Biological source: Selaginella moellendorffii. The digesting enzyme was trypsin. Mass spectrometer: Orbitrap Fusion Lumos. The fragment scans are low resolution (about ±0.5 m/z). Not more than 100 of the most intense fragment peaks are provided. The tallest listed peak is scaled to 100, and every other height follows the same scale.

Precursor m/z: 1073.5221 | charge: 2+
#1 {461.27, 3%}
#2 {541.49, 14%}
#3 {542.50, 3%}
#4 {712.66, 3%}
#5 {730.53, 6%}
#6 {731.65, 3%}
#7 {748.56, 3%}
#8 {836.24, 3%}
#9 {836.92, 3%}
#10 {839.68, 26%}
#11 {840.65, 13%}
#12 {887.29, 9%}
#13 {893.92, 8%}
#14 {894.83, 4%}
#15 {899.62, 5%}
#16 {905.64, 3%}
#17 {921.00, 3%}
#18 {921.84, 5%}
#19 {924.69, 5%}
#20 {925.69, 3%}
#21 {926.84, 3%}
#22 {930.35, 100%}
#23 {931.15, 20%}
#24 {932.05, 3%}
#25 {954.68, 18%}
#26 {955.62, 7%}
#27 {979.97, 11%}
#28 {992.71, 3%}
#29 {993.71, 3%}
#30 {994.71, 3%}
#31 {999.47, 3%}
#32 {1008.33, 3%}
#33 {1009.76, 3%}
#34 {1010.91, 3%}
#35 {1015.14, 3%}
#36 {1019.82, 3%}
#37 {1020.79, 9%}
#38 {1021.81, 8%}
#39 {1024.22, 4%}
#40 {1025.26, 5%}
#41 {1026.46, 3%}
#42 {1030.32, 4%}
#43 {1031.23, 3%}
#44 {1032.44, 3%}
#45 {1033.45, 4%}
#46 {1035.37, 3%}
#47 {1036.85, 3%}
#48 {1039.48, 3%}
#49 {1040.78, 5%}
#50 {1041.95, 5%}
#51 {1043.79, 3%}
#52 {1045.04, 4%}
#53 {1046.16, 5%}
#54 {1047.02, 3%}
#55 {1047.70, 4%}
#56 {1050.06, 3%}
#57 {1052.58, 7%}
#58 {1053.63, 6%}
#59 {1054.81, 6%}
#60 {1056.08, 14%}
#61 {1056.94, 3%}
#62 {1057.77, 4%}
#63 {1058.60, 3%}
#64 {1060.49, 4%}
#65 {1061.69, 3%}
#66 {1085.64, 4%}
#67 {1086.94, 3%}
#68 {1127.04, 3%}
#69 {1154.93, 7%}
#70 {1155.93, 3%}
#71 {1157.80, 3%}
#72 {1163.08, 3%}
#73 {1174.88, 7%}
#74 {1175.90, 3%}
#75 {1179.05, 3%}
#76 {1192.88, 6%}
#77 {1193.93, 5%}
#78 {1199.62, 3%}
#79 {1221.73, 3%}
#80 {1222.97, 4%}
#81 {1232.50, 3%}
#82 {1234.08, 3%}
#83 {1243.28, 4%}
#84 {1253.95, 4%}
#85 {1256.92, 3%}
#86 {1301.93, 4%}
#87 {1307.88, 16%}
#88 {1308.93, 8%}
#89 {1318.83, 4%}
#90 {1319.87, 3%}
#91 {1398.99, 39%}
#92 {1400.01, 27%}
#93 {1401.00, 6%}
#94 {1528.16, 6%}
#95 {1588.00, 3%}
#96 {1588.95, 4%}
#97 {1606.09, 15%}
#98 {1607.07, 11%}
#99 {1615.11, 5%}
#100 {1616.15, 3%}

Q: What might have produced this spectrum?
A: STVPFSEPFSIDPSNPPAEK, probability 0.99

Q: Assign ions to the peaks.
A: y5 = 541.49, y8 = 839.68, y9 = 954.68, y12 = 1301.93, y13 = 1398.99, y17++ = 930.35, y18++ = 979.97, b7 = 748.56, b9 = 992.71, b11 = 1192.88, b12 = 1307.88, b15 = 1606.09, b7-H2O = 730.53, b11-H2O = 1174.88, b15-H2O = 1588.00, b15-NH3 = 1588.95, y5 13C = 542.50, b7-H2O 13C = 731.65, y8 13C = 840.65, y9 13C = 955.62, b11-H2O 13C = 1175.90, b11 13C = 1193.93, b12 13C = 1308.93, y13 13C = 1400.01, b15 13C = 1607.07

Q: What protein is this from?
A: NAD(P)-binding domain-containing protein (SELMODRAFT_175261, D8RXV5), residues 534 to 553.

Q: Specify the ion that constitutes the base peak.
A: The identity of the m/z 930.35 peak is y17++: the last 17 residues (PFSEPFSIDPSNPPAEK), charge 2+.

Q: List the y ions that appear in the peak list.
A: y5, y8, y9, y12, y13, y17 and y18.